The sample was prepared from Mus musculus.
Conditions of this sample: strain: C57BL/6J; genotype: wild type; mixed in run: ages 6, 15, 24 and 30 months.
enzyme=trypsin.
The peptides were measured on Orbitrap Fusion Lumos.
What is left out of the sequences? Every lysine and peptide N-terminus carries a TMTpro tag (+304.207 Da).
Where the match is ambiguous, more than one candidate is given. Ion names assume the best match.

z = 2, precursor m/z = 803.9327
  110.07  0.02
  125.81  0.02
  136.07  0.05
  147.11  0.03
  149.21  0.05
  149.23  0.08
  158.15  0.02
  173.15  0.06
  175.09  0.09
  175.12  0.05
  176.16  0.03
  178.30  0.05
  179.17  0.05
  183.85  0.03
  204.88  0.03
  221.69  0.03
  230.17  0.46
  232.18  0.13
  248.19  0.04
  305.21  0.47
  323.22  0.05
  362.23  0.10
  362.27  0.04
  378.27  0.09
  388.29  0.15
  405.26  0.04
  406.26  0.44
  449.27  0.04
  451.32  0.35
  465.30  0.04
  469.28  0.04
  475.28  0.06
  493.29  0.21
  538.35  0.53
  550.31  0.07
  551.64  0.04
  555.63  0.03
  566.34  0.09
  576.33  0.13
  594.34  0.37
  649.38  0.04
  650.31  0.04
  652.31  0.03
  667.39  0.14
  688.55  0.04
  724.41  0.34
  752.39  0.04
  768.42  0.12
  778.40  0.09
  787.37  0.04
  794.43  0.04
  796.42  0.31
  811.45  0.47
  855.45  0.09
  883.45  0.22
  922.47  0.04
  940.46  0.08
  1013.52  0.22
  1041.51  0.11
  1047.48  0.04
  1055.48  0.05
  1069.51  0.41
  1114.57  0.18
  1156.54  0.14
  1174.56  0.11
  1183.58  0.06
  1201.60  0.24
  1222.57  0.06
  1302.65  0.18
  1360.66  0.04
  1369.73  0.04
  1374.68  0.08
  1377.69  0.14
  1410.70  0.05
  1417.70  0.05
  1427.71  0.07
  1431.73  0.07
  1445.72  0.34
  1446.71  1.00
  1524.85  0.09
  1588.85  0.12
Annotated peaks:
* 451.32 = y1
* 538.35 = y2
* 667.39 = y3
* 724.41 = y4
* 811.45 = y5
* 1013.52 = y6
* 1114.57 = y7
* 1201.60 = y8
* 406.26 = b1
* 493.29 = b2
* 594.34 = b3
* 796.42 = b4
* 883.45 = b5
* 940.46 = b6
* 1069.51 = b7
* 1156.54 = b8
* 649.38 = y3-H2O
* 1183.58 = y8-H2O
* 475.28 = b2-H2O
* 576.33 = b3-H2O
* 778.40 = b4-H2O
* 378.27 = a1
* 465.30 = a2
* 566.34 = a3
* 768.42 = a4
* 855.45 = a5
* 305.21 = cleaved tag
Potential peptides:
1. TSTW[Oxidation]SGESK (90%)
Mods: oxidation on W4
Calculated mass: 1605.8495 Da
Precursor error: +0.8 ppm
Intensity explained: 55%
Cleavages seen: 8 of 8
Source protein: Nucleolin (Ncl, P09405)
Residues: 479-487
Taxon: Mus musculus
Neutral mass: 1605.851 Da
Residues the ladder does not order: none